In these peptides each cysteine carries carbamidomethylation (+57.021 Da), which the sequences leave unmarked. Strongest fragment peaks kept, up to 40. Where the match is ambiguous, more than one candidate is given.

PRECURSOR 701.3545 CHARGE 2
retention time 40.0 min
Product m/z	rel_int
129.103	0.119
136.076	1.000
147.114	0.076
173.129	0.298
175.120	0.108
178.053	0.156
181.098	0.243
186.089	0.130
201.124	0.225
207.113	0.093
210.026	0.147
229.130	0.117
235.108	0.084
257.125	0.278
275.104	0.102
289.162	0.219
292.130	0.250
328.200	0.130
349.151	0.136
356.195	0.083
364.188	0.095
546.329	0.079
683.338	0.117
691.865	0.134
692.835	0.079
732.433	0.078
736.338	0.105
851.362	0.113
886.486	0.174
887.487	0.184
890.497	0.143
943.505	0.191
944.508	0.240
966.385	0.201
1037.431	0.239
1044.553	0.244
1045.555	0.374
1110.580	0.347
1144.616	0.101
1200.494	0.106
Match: YQGYSASVTLNAK
Est. probability: 0.99
Elemental formula: C62H96N16O21
Theoretical neutral mass: 1400.6936 Da
Mass error: +0.6 ppm
Bonds covered: 6 of 12
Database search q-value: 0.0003
Measured neutral mass: 1400.694 Da
Residues the ladder does not order: Y1-Q2, S5-A6, S7-V8, T9-A12
Peak assignments: 147.11 y1, 546.33 y5, 732.43 y7, 890.50 y9, 1110.58 y11, 292.13 b2, 349.15 b3, 129.10 y1-H2O, 201.12 y2-NH3, 275.10 b2-NH3, 692.84 precursor-NH3²⁺, 136.08 imm. Y

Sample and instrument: The sample was obtained from Cohnella sp. Experimental condition: strain: 56 VKM B-36720; genome: JAZDQE000000000; material: culture supernatant (secretome); extract: in-gel tryptic digest. The sample was digested using trypsin. Which instrument and fragmentation? Q Exactive HF and HCD.